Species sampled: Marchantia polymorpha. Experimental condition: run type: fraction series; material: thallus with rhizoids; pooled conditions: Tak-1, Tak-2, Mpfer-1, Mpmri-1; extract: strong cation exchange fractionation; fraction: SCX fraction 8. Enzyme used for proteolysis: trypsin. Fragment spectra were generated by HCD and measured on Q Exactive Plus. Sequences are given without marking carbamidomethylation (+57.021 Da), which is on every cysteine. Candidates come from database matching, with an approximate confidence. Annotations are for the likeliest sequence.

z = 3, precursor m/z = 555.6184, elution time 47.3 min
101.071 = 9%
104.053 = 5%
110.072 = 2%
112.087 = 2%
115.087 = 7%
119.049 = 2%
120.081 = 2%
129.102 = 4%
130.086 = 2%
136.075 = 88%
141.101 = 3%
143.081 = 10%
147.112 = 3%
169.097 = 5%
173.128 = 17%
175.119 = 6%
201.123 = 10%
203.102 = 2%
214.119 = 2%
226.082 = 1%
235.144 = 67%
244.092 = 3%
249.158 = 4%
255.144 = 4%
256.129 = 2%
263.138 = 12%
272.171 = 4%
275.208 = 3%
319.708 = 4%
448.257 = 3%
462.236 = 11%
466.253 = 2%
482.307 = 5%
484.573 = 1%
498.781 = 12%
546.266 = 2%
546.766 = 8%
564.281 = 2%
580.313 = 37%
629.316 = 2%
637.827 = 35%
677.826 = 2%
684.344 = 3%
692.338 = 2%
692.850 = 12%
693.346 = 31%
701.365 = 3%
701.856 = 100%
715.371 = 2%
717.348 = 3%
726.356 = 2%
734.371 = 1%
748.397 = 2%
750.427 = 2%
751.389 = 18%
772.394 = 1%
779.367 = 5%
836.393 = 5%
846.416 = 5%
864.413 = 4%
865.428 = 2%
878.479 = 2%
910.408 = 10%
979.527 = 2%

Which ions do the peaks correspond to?
y1 +R at 175.119, y2 +P at 272.171, y4 +PI at 482.307, y5²⁺ +R at 319.708, y7²⁺ +QE at 448.257, y8²⁺ +T at 498.781, y9²⁺ +Y at 580.313, y10²⁺ +D at 637.827, y11²⁺ +Q at 701.856, y12²⁺ +V at 751.389, b2 +YV at 263.138, y2-NH3 at 255.144, y6-NH3 at 750.427, y7-NH3 at 878.479, y8-NH3 at 979.527, y10-NH3²⁺ at 629.316, y11-H2O²⁺ at 692.850, y11-NH3²⁺ at 693.346, a2 at 235.144, internal QD at 244.092, imm. Q at 101.071, imm. R-NH3 at 112.087, imm. Y at 136.075

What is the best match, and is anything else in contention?
YVQDYTQERPIPR, 99%
Another precursor seems to contribute: TVMSQLM(+15.99)ER (2+, m/z 555.77): b2 at 201.123, y4 at 564.281, y5 at 692.338, y6 at 779.367, y7 at 910.408